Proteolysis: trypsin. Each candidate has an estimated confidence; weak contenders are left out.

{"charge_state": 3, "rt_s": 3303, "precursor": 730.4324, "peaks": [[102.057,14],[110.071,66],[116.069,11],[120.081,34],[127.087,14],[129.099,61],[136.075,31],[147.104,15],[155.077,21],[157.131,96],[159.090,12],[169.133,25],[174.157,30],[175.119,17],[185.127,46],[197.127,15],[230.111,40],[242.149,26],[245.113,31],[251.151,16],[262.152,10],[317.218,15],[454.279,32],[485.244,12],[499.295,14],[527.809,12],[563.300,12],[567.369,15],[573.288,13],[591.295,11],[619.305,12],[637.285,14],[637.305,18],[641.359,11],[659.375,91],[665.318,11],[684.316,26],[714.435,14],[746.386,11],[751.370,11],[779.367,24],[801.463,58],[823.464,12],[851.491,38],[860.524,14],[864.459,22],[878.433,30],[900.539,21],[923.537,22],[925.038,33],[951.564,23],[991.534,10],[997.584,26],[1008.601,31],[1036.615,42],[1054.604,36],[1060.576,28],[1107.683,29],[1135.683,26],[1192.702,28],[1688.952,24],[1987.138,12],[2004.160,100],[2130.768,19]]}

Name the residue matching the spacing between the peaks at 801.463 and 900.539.
The residue matching the gap of 99.076 is valine (V), residue mass 99.068.

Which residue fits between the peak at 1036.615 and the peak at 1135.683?
Observed difference: 99.068. Matching residue: valine (V). Residue mass: 99.068.

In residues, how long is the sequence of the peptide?
Its length is 21 residues.

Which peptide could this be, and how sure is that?
ALGVETRPVLVGPVSFLHLGK - almost certain, 99%

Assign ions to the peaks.
157.131 a2, 110.071 immonium H, 801.463 y7, 185.127 b2, 1036.615 b10, 1054.604 y10, 120.081 immonium F, 925.038 y17^2, 454.279 y4, 1107.683 a11, 1192.702 b12, 997.584 y9, 242.149 b3, 1135.683 b11, 169.133 internal-PV-28, 923.537 b9, 900.539 y8, 251.151 internal-LH, 317.218 y3, 197.127 internal-PV, 567.369 y5, 499.295 y9^2, 860.524 y16^2, 714.435 y6, 527.809 y10^2, 1987.138 y19-18

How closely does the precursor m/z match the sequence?
Error in ppm: +1.0 (calculated m/z 730.4317).

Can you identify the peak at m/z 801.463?
m/z: 801.463 | Ion: y7 | Description: the last 7 residues (SFLHLGK), charge 1+

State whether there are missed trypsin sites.
The peptide contains none.

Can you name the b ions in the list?
b2, b3, b9, b10, b11 and b12.